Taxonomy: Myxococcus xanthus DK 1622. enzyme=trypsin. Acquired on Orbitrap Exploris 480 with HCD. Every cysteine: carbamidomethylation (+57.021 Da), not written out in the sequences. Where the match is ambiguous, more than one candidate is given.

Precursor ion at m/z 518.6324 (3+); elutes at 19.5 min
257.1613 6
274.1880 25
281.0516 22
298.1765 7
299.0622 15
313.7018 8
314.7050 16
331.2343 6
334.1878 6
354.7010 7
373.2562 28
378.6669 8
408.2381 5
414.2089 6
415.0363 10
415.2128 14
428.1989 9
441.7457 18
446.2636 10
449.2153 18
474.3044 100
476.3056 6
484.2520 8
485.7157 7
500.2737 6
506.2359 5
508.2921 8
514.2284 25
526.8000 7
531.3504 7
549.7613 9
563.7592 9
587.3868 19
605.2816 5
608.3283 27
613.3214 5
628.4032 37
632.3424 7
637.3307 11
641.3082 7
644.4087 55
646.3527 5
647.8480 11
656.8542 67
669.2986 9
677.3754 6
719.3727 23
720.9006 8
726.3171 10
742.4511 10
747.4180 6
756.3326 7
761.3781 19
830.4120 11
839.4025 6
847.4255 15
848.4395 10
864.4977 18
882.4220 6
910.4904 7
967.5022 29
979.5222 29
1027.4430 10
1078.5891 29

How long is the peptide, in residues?
14 residues.

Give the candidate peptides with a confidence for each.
{"LKPHVDGYGLTVVR": "99%"}

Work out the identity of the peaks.
m/z 257.1613: y(2)-NH3
m/z 274.1880: y(2)
m/z 313.7018: y(6)-H2O++
m/z 334.1878: PHV internal
m/z 373.2562: y(3)
m/z 449.2153: PHVD internal
m/z 474.3044: y(4)
m/z 484.2520: b(9)++
m/z 506.2359: PHVDG internal
m/z 587.3868: y(5)
m/z 608.3283: y(11)++
m/z 632.3424: b(12)-NH3++
m/z 644.4087: y(6)
m/z 647.8480: y(12)-H2O++
m/z 656.8542: y(12)++
m/z 669.2986: PHVDGY internal
m/z 720.9006: y(13)++
m/z 747.4180: b(7)
m/z 864.4977: y(8)
m/z 967.5022: b(9)
m/z 979.5222: y(9)
m/z 1078.5891: y(10)

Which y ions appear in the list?
y2, y3, y4, y5, y6, y8, y9, y10, y11, y12 and y13.

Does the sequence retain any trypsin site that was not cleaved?
The peptide contains none.